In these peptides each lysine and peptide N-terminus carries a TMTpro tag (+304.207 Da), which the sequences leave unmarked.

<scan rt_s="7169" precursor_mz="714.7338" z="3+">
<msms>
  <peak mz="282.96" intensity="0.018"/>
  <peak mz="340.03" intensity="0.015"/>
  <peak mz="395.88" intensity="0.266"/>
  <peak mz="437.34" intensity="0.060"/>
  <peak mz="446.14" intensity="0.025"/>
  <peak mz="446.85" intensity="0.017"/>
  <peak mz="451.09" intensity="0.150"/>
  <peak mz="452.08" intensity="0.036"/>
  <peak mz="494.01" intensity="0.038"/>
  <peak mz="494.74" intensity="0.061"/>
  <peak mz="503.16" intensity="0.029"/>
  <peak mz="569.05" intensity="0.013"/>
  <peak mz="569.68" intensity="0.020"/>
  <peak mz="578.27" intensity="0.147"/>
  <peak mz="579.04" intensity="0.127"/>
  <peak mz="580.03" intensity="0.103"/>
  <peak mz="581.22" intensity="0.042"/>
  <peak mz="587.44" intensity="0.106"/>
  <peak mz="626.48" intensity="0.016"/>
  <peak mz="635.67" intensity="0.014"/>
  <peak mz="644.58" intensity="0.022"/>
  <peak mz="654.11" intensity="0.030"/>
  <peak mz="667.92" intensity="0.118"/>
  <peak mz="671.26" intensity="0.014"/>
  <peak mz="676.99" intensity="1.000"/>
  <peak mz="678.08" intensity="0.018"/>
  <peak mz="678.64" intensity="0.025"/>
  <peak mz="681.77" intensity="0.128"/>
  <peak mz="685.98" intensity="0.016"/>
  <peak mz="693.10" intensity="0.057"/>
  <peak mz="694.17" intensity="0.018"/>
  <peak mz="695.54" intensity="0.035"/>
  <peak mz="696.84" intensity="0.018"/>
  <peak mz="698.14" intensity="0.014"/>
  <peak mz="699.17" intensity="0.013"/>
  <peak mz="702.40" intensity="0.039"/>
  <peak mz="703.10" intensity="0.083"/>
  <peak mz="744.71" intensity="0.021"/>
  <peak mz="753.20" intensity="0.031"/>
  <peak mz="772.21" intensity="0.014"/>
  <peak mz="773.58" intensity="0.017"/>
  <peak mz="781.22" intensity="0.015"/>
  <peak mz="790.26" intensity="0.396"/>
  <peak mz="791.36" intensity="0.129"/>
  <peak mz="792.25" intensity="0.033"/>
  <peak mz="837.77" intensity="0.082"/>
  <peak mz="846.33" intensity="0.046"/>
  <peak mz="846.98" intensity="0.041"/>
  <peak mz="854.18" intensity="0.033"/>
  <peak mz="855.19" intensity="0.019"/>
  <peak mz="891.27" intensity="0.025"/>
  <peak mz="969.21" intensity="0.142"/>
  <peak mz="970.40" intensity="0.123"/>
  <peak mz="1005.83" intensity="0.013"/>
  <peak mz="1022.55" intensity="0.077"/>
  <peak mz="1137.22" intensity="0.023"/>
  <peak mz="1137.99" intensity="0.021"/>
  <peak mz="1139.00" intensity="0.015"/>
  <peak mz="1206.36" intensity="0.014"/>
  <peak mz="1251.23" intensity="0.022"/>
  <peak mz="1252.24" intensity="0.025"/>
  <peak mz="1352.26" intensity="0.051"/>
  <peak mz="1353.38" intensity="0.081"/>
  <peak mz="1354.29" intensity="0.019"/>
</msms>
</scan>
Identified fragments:
451.09,y1 +K
693.10,y3 +LE
790.26,y4 +P
395.88,y4++
891.27,y5 +T
446.14,y5++
503.16,y6++ +N
587.44,y8++ +PA
644.58,y9++ +D
744.71,y11++ +VT
654.11,b3 +SYV
753.20,b4 +V
854.18,b5 +T
969.21,b6 +D
1137.22,b8 +PA
1251.23,b9 +N
1352.26,b10 +T
676.99,b10++
846.33,b13++ +PLE
578.27,y8-H2O++
837.77,b13-H2O++ or b13-NH3++
452.08,y1 iso1
694.17,y3 iso1
791.36,y4 iso1
855.19,b5 iso1
Sequences that fit:
  SYVVTDPANTPLEK	0.99
Chemical formula: C84[13C]14H158N18[15N]4O30; Theoretical neutral mass: 2141.1865 Da; Mass error: -3.2 ppm; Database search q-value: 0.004; Order taken from the database: S1-V3, P7-A8, L12-E13

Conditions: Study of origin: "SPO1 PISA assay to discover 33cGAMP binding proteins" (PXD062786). Organism(s): Bacillus phage SPO1. Experimental condition: material: phage-infected cell lysate; extract: soluble protein after heat treatment (PISA); multiplexed conditions: buffer control, 3′3′-cGAMP 200 µM, 3′3′-cGG 200 µM; heat gradient 48–58 °C. The digesting enzyme was trypsin. Instrument: Orbitrap Eclipse; fragmentation: CID. Fragment masses are of low resolution, good to about 0.5 m/z.